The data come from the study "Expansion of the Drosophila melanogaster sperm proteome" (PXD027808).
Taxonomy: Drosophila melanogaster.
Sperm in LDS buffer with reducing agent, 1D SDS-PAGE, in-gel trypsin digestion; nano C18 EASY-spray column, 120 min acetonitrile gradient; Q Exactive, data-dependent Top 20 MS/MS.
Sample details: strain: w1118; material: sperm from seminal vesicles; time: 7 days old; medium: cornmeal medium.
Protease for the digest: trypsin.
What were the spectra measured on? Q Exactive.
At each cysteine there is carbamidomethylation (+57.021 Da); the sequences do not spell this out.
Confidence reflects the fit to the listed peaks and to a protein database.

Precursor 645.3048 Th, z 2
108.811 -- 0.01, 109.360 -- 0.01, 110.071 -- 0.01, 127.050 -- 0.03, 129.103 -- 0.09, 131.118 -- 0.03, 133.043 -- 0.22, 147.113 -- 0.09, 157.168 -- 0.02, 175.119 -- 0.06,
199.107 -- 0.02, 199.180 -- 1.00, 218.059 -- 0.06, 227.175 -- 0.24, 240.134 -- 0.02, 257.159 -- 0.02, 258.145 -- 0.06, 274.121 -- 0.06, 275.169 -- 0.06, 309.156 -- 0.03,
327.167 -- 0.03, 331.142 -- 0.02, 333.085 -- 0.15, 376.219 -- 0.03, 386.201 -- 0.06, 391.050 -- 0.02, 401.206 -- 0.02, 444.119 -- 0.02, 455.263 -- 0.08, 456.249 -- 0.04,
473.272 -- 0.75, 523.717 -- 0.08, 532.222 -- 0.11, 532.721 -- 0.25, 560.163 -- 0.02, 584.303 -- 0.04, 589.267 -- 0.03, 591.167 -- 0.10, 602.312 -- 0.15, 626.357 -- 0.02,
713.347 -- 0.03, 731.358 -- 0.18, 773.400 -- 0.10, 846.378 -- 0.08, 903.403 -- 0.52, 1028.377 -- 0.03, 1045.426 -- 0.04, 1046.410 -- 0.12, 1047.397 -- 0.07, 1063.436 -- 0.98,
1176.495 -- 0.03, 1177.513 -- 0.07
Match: IICGDEEPTQK
Confidence in the match: high
Elemental formula: C53H88N14O21S
Error: -1.4 ppm
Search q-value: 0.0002
Stretches of unproven order: none
Annotated peaks: 129.10: y1-H2O, 133.04: Imm-C(cam), 147.11: y1, 199.11: int PT, 199.18: a2, 218.06: int CG, 227.18: b2, 257.16: y2-H2O, 258.15: y2-NH3, 274.12: int IC, 275.17: y2, 309.16: int PTQ-H2O, 327.17: int PTQ, 331.14: int ICG, 333.09: int CGD, 376.22: y3, 455.26: y4-H2O, 456.25: y4-NH3, 473.27: y4, 532.22: y9++, 584.30: y5-H2O, 602.31: y5, 713.35: y6-H2O, 731.36: y6, 846.38: y7, 903.40: y8, 1045.43: y9-H2O, 1046.41: y9-NH3, 1063.44: y9